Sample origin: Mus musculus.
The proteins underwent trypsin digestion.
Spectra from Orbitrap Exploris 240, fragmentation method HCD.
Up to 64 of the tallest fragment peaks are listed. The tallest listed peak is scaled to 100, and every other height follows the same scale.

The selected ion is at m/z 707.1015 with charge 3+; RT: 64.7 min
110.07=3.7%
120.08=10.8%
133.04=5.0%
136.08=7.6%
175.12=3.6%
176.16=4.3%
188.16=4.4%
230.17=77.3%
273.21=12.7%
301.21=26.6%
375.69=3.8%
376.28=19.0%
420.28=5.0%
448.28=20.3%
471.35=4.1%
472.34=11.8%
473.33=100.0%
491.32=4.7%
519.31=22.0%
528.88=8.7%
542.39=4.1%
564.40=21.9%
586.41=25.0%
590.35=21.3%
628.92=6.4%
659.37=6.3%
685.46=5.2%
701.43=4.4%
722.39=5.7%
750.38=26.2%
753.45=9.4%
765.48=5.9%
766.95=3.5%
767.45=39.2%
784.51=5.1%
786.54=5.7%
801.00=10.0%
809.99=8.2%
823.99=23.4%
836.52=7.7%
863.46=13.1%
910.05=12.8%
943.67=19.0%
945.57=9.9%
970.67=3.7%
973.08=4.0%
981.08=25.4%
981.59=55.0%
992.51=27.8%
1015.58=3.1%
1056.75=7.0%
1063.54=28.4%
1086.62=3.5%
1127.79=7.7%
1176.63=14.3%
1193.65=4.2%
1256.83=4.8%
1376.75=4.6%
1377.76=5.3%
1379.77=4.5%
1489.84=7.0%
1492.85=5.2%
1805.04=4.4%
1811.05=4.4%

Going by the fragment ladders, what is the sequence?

For the precursor at m/z 707.1015 in charge state 3+, the neutral mass is 2118.283 Da.

The y series goes from the C-terminus, and its starting value is water plus a proton (19.018):
y1 376.28: +357.26 = K(+229.16)
y2 473.33: +97.05 = P
y3 586.41: +113.08 = L/I
y4 943.67: +357.26 = K(+229.16)
y5 1056.75: +113.08 = L/I
y6 1127.79: +71.04 = A
y7 1256.83: +129.04 = E
Remaining mass between the last y ion and MH+: 862.46 = an unresolved gap

Starting from a proton (1.007), the b series reads from the N-terminus:
b1 301.21: +300.20 = A with the terminal +229.16
b2 448.28: +147.07 = F
b3 519.31: +71.03 = A
b4 590.35: +71.04 = A
b5 750.38: +160.03 = C(+57.02)
b6 863.46: +113.08 = L/I
b7 992.51: +129.05 = E
b8 1063.54: +71.03 = A
b9 1176.63: +113.09 = L/I

The matched peptide reads (+229.16)-AFAAC(+57.02)LEAIK(+229.16)LPK(+229.16) and has a calculated mass of 2118.284 Da. Note that the steps do not separate L from I.

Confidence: firm, 99%
Peak labels: 120.08 [imm(F)]; 133.04 [imm(C(cam))]; 230.17 [cleaved tag]; 273.21 [a1]; 301.21 [b1]; 376.28 [y1]; 420.28 [a2]; 448.28 [b2]; 471.35 [int. IK(+229.16)]; 472.34 [y4++]; 473.33 [y2]; 491.32 [a3]; 519.31 [b3]; 528.88 [y5++]; 542.39 [int. AIK(+229.16)]; 564.40 [y6++]; 586.41 [y3]; 590.35 [b4]; 628.92 [y7++]; 685.46 [y8++]; 701.43 [p-NH3+++]; 722.39 [a5]; 750.38 [b5]; 765.48 [y9++]; 767.45 [b10++]; 801.00 [y10++]; 823.99 [b11++]; 836.52 [y11++]; 863.46 [b6]; 910.05 [y12++]; 943.67 [y4]; 992.51 [b7]; 1056.75 [y5]; 1063.54 [b8]; 1127.79 [y6]; 1176.63 [b9]; 1256.83 [y7]